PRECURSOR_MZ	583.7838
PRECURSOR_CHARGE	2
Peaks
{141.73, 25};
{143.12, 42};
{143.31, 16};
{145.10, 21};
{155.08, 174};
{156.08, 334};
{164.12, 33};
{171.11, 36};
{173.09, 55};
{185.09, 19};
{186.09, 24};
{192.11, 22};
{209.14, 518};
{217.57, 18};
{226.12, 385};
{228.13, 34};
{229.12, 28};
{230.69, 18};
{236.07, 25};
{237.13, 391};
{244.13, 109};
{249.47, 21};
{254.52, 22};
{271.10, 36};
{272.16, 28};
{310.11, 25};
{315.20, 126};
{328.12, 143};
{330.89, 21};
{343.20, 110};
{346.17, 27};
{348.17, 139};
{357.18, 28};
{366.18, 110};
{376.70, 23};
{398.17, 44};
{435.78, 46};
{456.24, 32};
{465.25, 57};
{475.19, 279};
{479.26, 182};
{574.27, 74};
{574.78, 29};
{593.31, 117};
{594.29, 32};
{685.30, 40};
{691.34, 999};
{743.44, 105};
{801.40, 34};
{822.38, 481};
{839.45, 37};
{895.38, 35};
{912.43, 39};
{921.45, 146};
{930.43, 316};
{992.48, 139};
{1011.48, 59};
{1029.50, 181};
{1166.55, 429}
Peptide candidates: {"HVEVQVFGDH": "99%"}
Calculated mass: 1165.5516 Da
Precursor error: +1.2 ppm
Share of listed intensity explained: 49%
Backbone bonds with an ion: 9 of 9
From protein: Methylcrotonoyl-CoA carboxylase subunit alpha, mitochondrial (MCCC1, Q96RQ3)
Position in protein: 255-264
Taxon: Homo sapiens
Measured neutral mass: 1165.553 Da
Peptide ends: one end was not made by the enzyme
Peak identities: {"y1": 156.08, "y2": 271.10, "y3": 328.12, "y4": 475.19, "y5": 574.27, "y7": 801.40, "y8": 930.43, "y9": 1029.50, "b2": 237.13, "b3": 366.18, "b4": 465.25, "b5": 593.31, "b7": 839.45, "b9": 1011.48, "y3-H2O": 310.11, "y6-NH3": 685.30, "y8-H2O": 912.43, "b3-H2O": 348.17, "a2": 209.14, "prec-H2O^2": 574.78, "prec": 1166.55, "internal VQ": 228.13, "internal VE": 229.12, "internal EVQ": 357.18}

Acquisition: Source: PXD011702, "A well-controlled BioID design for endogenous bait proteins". organism=Homo sapiens. Conditions of this sample: strain: HCT116; material: cells; treatment: doxorubicin and biotin; dose: doxorubicin 1 µM; biotin 50 µM; time: 24 h; medium: McCoy's 5A with dialyzed FBS; extract: streptavidin enrichment of biotinylated proteins. enzyme=trypsin. MS/MS acquired on Q Exactive. Fragment peaks have been charge-reduced to 1+ wherever their charge could be determined.